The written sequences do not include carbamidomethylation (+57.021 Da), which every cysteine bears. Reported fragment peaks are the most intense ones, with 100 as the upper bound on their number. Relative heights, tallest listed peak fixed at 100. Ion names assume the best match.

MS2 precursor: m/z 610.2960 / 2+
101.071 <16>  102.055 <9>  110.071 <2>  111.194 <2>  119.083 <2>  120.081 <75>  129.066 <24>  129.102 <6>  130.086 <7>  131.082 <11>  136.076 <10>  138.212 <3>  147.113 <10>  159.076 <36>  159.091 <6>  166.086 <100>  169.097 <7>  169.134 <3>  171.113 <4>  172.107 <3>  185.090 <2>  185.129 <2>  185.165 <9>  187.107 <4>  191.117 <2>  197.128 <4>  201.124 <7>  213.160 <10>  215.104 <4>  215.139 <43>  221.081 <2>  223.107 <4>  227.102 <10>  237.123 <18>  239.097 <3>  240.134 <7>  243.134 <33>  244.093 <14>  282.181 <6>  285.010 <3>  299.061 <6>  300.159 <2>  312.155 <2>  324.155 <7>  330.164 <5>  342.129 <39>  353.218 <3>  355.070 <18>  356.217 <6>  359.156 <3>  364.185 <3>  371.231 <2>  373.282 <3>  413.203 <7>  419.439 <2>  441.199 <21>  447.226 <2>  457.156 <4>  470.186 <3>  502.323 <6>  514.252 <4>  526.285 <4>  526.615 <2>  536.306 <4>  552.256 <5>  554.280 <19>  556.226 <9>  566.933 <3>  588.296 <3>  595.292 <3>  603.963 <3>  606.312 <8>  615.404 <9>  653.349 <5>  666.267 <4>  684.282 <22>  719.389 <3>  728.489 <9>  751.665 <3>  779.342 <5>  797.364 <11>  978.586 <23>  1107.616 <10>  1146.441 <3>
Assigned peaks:
y1 166.086
y2 237.123
y3 324.155
y5 536.306
b2 129.066
b3 244.093
b5 470.186
b7 684.282
b8 797.364
b7-H2O 666.267
a2 101.071
DPE internal 342.129
IVSA internal 371.231
PEDV internal 441.199
DPED internal 457.156
PEDVI internal 554.280
PEDVIV internal 653.349
imm E 102.055
imm F 120.081
Proposed peptide: GADPEDVIVSAF
Confidence: very strong, 99%
Modifications: none; Monoisotopic mass: 1218.5768 Da; Error: +0.5 ppm; Share of listed intensity explained: 47%; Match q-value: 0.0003; Measured neutral mass: 1218.577 Da; Termini: one end was not made by the enzyme; Stretches of unproven order: G1-A2, P4-E5, D6-V7

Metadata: The sample analysed here came from Danio rerio. Recorded for this sample: material: larval heads. Proteins were cut into peptides with trypsin. Run on Q Exactive. Fragments with a clear isotope pattern were recalculated as singly charged ions.